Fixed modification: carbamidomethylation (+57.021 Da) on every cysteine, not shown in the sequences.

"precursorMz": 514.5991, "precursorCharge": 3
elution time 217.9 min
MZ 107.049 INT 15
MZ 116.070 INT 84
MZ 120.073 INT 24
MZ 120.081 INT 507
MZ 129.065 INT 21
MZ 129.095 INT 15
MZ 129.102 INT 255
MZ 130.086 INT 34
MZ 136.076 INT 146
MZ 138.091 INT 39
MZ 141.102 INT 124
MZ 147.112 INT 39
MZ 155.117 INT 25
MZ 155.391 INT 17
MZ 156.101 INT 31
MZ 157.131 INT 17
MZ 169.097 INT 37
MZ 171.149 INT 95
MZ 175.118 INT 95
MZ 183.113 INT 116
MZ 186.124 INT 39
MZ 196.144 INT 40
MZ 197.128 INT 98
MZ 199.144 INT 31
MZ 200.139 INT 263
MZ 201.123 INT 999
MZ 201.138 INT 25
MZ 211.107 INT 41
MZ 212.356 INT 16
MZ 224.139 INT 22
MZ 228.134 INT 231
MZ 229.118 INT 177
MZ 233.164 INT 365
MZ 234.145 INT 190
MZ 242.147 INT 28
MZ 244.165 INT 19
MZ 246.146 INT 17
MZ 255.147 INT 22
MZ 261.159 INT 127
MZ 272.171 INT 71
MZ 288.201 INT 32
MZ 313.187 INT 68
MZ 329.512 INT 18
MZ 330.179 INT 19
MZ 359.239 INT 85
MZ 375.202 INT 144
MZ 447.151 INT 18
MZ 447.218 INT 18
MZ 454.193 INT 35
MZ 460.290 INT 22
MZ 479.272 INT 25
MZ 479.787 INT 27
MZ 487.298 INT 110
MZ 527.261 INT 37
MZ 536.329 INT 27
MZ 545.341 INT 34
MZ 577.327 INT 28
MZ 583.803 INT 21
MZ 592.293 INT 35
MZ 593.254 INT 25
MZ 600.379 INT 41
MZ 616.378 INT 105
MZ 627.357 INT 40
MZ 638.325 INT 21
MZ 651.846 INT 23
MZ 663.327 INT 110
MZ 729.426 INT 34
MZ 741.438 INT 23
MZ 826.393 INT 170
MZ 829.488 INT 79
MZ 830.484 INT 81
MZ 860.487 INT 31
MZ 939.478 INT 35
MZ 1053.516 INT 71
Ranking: {"DLFINIYADKDSK": "99%"}
Modified residues: none
Elemental formula: C70H108N16O23
Monoisotopic mass: 1540.7773 Da
Precursor error: -1.2 ppm
Bond coverage: 9 of 12
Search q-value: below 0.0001
Observed mass: 1540.775 Da
Order not fixed by the main ion series: D1-L2, D9-D11
Peak labels: 147.112 y1+ +K, 234.145 y2+ +S, 592.293 y5+ +DKD, 663.327 y6+ +A, 826.393 y7+ +Y, 939.478 y8+ +I, 1053.516 y9+ +N, 527.261 y9++, 583.803 y10++ +I, 229.118 b2+ +DL, 129.102 y1-H2O+, 130.086 y1-NH3+, 211.107 b2-H2O+, 201.123 a2+, 200.139 int. IN-CO, 228.134 int. IN, 233.164 int. LF-CO, 261.159 int. LF, 375.202 int. FIN, 120.081 imm(F), 136.076 imm(Y)
Probable co-eluting peptide: QLDDLKTELQALR, 3+, precursor 514.95. Ions: 175.118 y1+, 242.147 b2+, 288.201 y2+, 359.239 y3+, 487.298 y4+, 600.379 y5+, 729.426 y6+

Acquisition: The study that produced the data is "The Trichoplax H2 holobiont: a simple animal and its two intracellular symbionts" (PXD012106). The biological source of the sample is Trichoplax sp. H2. Recorded for this sample: material: whole animals. enzyme=trypsin. Peptides were fragmented with HCD and the spectra were recorded on Q Exactive.